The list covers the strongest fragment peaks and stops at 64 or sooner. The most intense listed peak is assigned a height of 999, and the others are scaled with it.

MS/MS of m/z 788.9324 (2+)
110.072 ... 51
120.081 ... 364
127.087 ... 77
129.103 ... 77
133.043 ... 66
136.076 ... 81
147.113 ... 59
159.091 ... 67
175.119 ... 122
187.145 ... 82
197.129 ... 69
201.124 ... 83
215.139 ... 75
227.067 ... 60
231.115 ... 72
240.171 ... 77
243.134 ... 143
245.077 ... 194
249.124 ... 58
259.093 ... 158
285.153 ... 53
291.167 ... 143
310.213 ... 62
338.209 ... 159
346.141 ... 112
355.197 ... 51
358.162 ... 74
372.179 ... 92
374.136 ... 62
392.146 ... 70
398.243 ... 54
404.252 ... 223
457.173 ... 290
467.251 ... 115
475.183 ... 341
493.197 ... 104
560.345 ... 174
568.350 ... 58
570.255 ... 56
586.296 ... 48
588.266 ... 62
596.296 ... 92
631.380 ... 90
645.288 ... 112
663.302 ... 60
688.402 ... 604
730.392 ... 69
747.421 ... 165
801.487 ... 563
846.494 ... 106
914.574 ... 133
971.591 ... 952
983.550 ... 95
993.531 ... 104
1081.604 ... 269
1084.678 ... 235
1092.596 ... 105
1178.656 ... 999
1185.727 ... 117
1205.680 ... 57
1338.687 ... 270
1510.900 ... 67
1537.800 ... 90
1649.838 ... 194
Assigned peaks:
147.113,y1 +K
291.167,y3 +GS
404.252,y4 +L
560.345,y6 +GV
631.380,y7 +A
688.402,y8 +G
801.487,y9 +L
914.574,y10 +I
971.591,y11 +G
1084.678,y12 +I
1185.727,y13 +T
245.077,b2 +ED
392.146,b3 +F
493.197,b4 +T
663.302,b6 +IG
129.103,y1-H2O
227.067,b2-H2O
374.136,b3-H2O
475.183,b4-H2O
588.266,b5-H2O
645.288,b6-H2O
187.145,TI-CO internal
197.129,TI-H2O internal
215.139,TI internal
231.115,FT-H2O internal
249.124,FT internal
120.081,Imm-F
Suggested sequence: EDFTIGILGAGVLGSK - high, 99%
PTMs: none
Monoisotopic mass: 1575.8508 Da
Precursor error: -0.4 ppm
Matched intensity: 52%
Protein: Glyoxylate/hydroxypyruvate reductase A (ghrA, A0ABD0BKE7)
Residues: 135-150
Species: Enterobacter cloacae
Neutral mass: 1575.850 Da

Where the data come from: Sampled organism(s): Enterobacter cloacae. Experimental condition: strain: ATCC 23355; material: cell lysate; extract: streptavidin enrichment of click-labelled proteins. Protease for the digest: trypsin. The spectra were recorded on Q Exactive Plus. Fragment peaks have been charge-reduced to 1+ wherever their charge could be determined.